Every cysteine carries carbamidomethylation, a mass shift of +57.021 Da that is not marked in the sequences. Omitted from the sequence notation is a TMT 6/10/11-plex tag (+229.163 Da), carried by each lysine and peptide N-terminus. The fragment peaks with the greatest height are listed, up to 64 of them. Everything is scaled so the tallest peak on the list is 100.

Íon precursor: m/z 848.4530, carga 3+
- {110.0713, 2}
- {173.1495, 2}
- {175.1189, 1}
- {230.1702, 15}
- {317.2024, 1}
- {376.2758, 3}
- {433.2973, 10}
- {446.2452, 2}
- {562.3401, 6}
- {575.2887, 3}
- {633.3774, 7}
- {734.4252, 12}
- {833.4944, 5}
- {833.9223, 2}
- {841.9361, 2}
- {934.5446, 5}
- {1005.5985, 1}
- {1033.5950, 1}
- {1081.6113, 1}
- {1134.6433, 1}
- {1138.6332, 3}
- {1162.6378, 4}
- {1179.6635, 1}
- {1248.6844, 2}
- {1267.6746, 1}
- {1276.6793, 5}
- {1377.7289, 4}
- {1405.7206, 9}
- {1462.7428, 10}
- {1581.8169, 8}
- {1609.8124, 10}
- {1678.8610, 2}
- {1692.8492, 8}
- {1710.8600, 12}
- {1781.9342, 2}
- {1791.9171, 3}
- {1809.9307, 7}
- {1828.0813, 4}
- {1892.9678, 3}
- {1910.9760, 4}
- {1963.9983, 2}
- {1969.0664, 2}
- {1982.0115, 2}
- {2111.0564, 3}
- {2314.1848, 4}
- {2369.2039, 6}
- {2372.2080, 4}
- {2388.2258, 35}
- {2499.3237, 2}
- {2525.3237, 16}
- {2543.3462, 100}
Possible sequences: {"SEETKENEGFTVTAEGK": "99%"}
PTMs: only the fixed ones
Molecular formula: C101[13C]12H182N23[15N]3O39
Error: +0.0 ppm
Cleavages seen: 15 of 16
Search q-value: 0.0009
Protein match: Complement C3 (C3, P01024)
Protein positions: 1321-1337
Taxon: Homo sapiens
Marked peaks: 376.2758 is y_1 | 433.2973 is y_2 | 562.3401 is y_3 | 633.3774 is y_4 | 734.4252 is y_5 | 833.4944 is y_6 | 934.5446 is y_7 | 1081.6113 is y_8 | 1138.6332 is y_9 | 1267.6746 is y_10 | 1969.0664 is y_14 | 317.2024 is b_1 | 446.2452 is b_2 | 575.2887 is b_3 | 1033.5950 is b_5 | 1162.6378 is b_6 | 1276.6793 is b_7 | 1405.7206 is b_8 | 1462.7428 is b_9 | 1609.8124 is b_10 | 1710.8600 is b_11 | 1809.9307 is b_12 | 1910.9760 is b_13 | 1982.0115 is b_14 | 2111.0564 is b_15 | 1692.8492 is b_11-H2O | 1791.9171 is b_12-H2O | 1892.9678 is b_13-H2O | 1963.9983 is b_14-H2O | 1005.5985 is a_5 | 1134.6433 is a_6 | 1248.6844 is a_7 | 1377.7289 is a_8 | 1581.8169 is a_10 | 1781.9342 is a_12 | 2543.3462 is precursor | 230.1702 is tag ion

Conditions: The analysed material came from Homo sapiens. Digestion protease: trypsin. Mass spectrometer used: Q Exactive HF-X. These are deconvoluted peaks, so an ion of higher charge, the precursor included, can appear at its 1+ m/z.